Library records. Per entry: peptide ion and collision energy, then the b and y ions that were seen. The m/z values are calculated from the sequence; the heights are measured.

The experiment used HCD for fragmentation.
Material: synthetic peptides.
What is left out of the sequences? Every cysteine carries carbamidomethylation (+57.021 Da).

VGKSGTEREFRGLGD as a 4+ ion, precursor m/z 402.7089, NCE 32
662.318|100 (y12++)
618.802|15 (y11++)
134.045|10 (y1)
191.066|5 (y2)
503.587|5 (y14+++)
475.246|3 (y8++)
492.264|3 (b14+++)
664.341|3 (y6)
484.579|2 (y13+++)
590.291|2 (y10++)
157.097|1 (b2)
473.256|1 (b13+++)
539.767|1 (y9++)
793.384|1 (y7)

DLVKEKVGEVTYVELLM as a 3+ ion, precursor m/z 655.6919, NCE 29
795.425|100 (b14++)
150.058|51 (y1)
851.967|39 (b15++)
263.142|31 (y2)
681.369|23 (b12++)
229.118|22 (b2)
730.903|22 (b13++)
328.187|11 (b3)
713.419|9 (b6)
812.488|5 (b7)
908.509|3 (b16++)
1097.620|3 (b10)
376.226|2 (y3)
456.282|2 (b4)
505.269|2 (y4)
585.324|2 (b5)
599.838|2 (b11++)
998.552|2 (b9)
357.213|1 (b6++)
1198.668|1 (b11)

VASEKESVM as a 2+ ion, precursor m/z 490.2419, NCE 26
809.371|100 (y7)
150.058|48 (y1)
171.113|48 (b2)
830.425|35 (b8)
880.408|32 (y8)
731.357|21 (b7)
593.296|7 (y5)
722.339|7 (y6)
249.127|4 (y2)
258.145|4 (b3)
405.189|4 (y7++)
644.325|3 (b6)
366.182|2 (b7++)
387.187|2 (b4)
415.716|2 (b8++)
440.708|1 (y8++)
515.282|1 (b5)

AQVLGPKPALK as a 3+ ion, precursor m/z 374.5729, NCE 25
461.808|100 (y9++)
412.274|36 (y8++)
355.732|33 (y7++)
710.456|28 (y7)
200.103|27 (b2)
525.837|25 (y10++)
147.113|15 (y1)
428.287|14 (y4)
823.540|9 (y8)
653.434|8 (y6)
299.171|5 (b3)
327.221|4 (y6++)
260.197|3 (y2)
214.647|2 (y4++)
556.382|1 (y5)

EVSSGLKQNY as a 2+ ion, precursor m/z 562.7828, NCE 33
182.081|100 (y1)
896.447|100 (y8)
552.278|59 (y4)
722.383|46 (y6)
229.118|45 (b2)
424.183|36 (y3)
809.415|32 (y7)
943.484|22 (b9)
665.362|13 (y5)
296.124|9 (y2)